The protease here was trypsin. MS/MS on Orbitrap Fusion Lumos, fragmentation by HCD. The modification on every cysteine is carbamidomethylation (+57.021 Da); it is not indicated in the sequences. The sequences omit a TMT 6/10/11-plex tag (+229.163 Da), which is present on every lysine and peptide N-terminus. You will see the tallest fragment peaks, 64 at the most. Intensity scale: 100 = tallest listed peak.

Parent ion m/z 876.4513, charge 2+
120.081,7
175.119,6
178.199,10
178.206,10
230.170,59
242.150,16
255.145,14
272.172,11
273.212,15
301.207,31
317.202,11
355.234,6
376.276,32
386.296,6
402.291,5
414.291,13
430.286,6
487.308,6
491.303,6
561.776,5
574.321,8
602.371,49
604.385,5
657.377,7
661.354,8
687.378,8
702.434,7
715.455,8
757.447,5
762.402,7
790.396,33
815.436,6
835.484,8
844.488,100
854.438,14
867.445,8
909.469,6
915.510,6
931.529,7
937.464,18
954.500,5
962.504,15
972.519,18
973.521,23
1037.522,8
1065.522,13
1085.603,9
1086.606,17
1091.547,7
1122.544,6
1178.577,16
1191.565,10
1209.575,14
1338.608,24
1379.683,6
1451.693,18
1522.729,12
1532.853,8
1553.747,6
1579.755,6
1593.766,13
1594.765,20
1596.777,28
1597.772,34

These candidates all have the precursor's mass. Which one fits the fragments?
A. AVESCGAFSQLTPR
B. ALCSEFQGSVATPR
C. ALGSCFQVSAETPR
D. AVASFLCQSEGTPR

Choice B (ALCSEFQGSVATPR). b and y ions matched to peaks: 5 for A, 19 for B, 7 for C and 5 for D.

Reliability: firm, 99%
Peak identities: y(1) (175.119); y(2) (272.172); y(7) (687.378); y(8) (815.436); y(9) (962.504); y(10) (1091.547); y(11) (1178.577); y(12) (1338.608); y(13) (1451.693); b(1) (301.207); b(2) (414.291); b(3) (574.321); b(4) (661.354); b(5) (790.396); b(6) (937.464); b(7) (1065.522); b(8) (1122.544); b(9) (1209.575); b(11) (1379.683); y(2)-NH3 (255.145); b(9)-H2O (1191.565); a(1) (273.212); a(2) (386.296); a(5) (762.402); a(6) (909.469); a(7) (1037.522); prec-H2O 2+ (867.445); immonium F (120.081); intact tag (230.170)